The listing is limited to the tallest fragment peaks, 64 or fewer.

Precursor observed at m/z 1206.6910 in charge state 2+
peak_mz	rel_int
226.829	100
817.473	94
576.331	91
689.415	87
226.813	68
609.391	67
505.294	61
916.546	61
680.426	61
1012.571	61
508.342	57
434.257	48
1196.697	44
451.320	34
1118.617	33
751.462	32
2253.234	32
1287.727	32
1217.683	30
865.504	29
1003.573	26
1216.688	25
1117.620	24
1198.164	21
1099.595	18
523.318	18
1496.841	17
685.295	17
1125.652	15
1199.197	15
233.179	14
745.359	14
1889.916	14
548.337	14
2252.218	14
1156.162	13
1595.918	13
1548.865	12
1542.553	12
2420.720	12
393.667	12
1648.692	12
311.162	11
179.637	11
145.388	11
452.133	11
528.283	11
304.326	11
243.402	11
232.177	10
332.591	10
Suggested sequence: (tmtpro)-EAAIQVSNVAIFNAATGK(tmtpro) (confident, 99%)
Modifications: a TMTpro tag on the N-terminus and a TMTpro tag on K18; Calculated mass: 2411.3670 Da; Matched intensity: 70%; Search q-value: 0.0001; Precursor neutral mass: 2411.367 Da
Assignments: 817.47 [b5] | 576.33 [b3] | 689.42 [b4] | 609.39 [y3] | 505.29 [b2] | 916.55 [b6] | 680.43 [y4] | 1012.57 [y7] | 508.34 [y2] | 434.26 [b1] | 1196.70 [y9] | 451.32 [y1] | 1118.62 [b8+i] | 751.46 [y5] | 1287.73 [b10] | 1217.68 [b9+i] | 865.50 [y6] | 1003.57 [b7] | 1216.69 [b9] | 1117.62 [b8] | 1198.16 [p-NH3(2+)] | 1099.60 [b8-H2O] | 1496.84 [y12] | 1125.65 [y8] | 548.34 [a3] | 1595.92 [y13]

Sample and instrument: Protein digestion was performed with trypsin. What were the spectra measured on? Orbitrap Fusion Lumos.